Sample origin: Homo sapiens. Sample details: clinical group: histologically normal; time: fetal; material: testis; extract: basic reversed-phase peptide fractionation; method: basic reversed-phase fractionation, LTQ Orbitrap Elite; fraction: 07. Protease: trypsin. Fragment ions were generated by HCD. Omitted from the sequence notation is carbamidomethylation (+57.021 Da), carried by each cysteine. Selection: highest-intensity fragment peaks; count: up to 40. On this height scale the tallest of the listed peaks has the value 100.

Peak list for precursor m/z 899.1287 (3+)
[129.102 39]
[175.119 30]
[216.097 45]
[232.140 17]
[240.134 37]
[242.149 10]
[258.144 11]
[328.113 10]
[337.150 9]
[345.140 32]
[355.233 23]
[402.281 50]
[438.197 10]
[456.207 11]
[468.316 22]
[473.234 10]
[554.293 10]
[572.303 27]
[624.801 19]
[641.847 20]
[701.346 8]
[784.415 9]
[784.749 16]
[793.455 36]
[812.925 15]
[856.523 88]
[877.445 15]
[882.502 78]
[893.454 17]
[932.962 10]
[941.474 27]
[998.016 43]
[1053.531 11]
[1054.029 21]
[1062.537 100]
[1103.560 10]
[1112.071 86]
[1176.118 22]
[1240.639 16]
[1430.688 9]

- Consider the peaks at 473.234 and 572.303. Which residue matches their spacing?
  Gap of 99.069 observed, consistent with residue mass 99.068 for valine (V).

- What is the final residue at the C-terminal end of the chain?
  Arginine, i.e. R.

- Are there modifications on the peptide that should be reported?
  The answer is yes: deamidation on N16.

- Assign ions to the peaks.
  y1 +R 175.119, y3 +KV 402.281, y6 +YID 793.455, y10 2+ 641.847, y13 2+ +LND 812.925, y14 2+ +E 877.445, y15 2+ +Q 941.474, y16 2+ +L 998.016, y17 2+ +E 1062.537, y18 2+ +V 1112.071, y19 2+ +K 1176.118, y19 3+ 784.415, y20 2+ +E 1240.639, b2 +TN 216.097, b3 +E 345.140, b4 +K 473.234, b5 +V 572.303, b6 +E 701.346, y15-NH3 2+ 932.962, y17-NH3 2+ 1054.029, y18-NH3 2+ 1103.560, b3-NH3 328.113, b4-NH3 456.207, b5-H2O 554.293, p-NH3 3+ 893.454, internal EK-H2O 240.134, internal LQ 242.149, internal EK 258.144, y19 3+ isotope 784.749

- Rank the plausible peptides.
  #1 TNEKVELQELNDRFAN[+0.9840]YIDKVR - near certain